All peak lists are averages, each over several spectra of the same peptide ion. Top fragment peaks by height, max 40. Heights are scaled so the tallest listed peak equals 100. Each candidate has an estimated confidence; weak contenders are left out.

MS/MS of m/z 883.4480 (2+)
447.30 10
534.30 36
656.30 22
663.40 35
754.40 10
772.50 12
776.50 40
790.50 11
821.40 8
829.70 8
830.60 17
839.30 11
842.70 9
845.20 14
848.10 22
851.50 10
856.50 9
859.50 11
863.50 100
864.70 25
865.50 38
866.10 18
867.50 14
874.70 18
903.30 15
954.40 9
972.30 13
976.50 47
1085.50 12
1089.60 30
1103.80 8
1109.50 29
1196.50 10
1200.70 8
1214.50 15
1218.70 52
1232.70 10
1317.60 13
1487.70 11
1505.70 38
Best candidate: LM[+15.9949]STVELLSLESGENK
Est. probability: 99%
Calculated mass: 1764.8815 Da
Bond coverage: 10 of 15
Stretches of unproven order: L1-M2, S3-T4, G13-K16
Fragment annotation:
447.30 10 y4
534.30 36 y5
656.30 22 ?
663.40 35 y6
754.40 10 ?
772.50 12 b7-H2O
776.50 40 y7
790.50 11 b7
821.40 8 ?
829.70 8 ?
830.60 17 ?
839.30 11 ?
842.70 9 ?
845.20 14 ?
848.10 22 ?
851.50 10 ?
856.50 9 ?
859.50 11 ?
863.50 100 y8
864.70 25 ?
865.50 38 ?
866.10 18 ?
867.50 14 ?
874.70 18 precursor-H2O^2
903.30 15 b8
954.40 9 ?
972.30 13 ?
976.50 47 y9
1085.50 12 b10-H2O
1089.60 30 y10
1103.80 8 b10
1109.50 29 ?
1196.50 10 ?
1200.70 8 y11-H2O
1214.50 15 ?
1218.70 52 y11
1232.70 10 b11
1317.60 13 y12
1487.70 11 b14-H2O or y14-H2O
1505.70 38 y14

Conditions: This one is from Schizosaccharomyces pombe. Ions fragmented via CID. Fragment m/z values are accurate only to about 0.5.